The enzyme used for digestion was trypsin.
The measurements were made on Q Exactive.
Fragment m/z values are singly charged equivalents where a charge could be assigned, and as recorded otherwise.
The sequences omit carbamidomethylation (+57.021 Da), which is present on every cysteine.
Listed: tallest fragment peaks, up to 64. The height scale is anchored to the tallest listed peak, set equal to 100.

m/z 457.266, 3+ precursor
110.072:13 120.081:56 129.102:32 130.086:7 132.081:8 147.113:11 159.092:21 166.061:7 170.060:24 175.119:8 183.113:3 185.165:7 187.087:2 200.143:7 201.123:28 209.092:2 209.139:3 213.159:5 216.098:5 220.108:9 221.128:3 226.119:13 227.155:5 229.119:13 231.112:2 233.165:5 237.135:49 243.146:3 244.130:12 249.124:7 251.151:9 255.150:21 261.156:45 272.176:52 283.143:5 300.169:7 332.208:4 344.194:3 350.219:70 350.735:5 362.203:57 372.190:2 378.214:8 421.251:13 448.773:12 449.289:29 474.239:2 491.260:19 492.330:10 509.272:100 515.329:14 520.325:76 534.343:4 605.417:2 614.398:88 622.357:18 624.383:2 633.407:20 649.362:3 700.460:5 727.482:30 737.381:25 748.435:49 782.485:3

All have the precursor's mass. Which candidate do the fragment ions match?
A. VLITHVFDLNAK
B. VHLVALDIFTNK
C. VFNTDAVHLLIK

B; VHLVALDIFTNK. Compare the matched b and y ions: 3 for A, 12 for B and 1 for C.

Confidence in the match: high
Matched peaks: y1 (147.113) | y2 (261.156) | y3 (362.203) | y4 (509.272) | y5 (622.357) | y6 (737.381) | b2 (237.135) | b3 (350.219) | b4 (449.289) | b5 (520.325) | b6 (633.407) | b7 (748.435) | y1-H2O (129.102) | y1-NH3 (130.086) | y2-H2O (243.146) | y2-NH3 (244.130) | y3-H2O (344.194) | y4-H2O (491.260) | b3-H2O (332.208) | a2 (209.139) | a5 (492.330) | a6 (605.417) | int(LV-CO) (185.165) | int(LD-CO) (201.123) | int(LV) (213.159) | int(TN) (216.098) | int(FT-CO) (221.128) | int(LD) (229.119) | int(FT-H2O) (231.112) | int(FT) (249.124) | int(HL) (251.151) | imm(H) (110.072) | imm(F) (120.081)